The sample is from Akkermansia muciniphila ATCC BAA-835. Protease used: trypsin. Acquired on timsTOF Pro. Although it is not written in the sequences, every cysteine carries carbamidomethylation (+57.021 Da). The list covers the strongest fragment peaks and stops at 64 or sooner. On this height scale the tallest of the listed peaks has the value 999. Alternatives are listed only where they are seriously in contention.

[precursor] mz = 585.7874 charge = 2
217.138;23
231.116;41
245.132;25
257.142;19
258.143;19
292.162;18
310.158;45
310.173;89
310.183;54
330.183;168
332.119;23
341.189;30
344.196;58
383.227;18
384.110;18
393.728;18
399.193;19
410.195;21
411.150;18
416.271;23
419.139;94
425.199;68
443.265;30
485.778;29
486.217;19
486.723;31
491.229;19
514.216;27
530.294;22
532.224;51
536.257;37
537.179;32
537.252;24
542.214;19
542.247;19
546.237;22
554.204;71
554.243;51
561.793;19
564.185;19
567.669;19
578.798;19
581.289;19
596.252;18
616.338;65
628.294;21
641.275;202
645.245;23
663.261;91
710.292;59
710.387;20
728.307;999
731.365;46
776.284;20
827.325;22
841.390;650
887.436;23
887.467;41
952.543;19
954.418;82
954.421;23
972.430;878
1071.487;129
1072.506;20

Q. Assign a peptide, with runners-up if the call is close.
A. VVMLSSEDYK 0.99

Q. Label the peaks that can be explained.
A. 728.307 is y6; 972.430 is y8; 841.390 is y7; 641.275 is y5; 330.183 is b3; 1071.487 is y9; 419.139 is internal-SSED; 310.173 is y2; 425.199 is y3; 710.292 is y6-H2O; 344.196 is internal-VML; 554.243 is y4; 231.116 is internal-VM; 536.257 is y9²⁺; 486.723 is y8²⁺; 443.265 is b4; 245.132 is internal-ML; 217.138 is internal-ML-CO; 954.421 is y8-H2O; 530.294 is b5; 292.162 is y2-H2O

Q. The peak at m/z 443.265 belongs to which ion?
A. The peak at m/z 443.265 belongs to b4, i.e. the first 4 residues (VVML), charge 1+.

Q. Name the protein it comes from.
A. Uncharacterized protein (Amuc_2141, B2UPS1), residues 79 to 88.

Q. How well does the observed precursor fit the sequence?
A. Error in ppm: -3.1 (calculated m/z 585.7892).

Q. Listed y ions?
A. y2, y3, y4, y5, y6, y7, y8 and y9.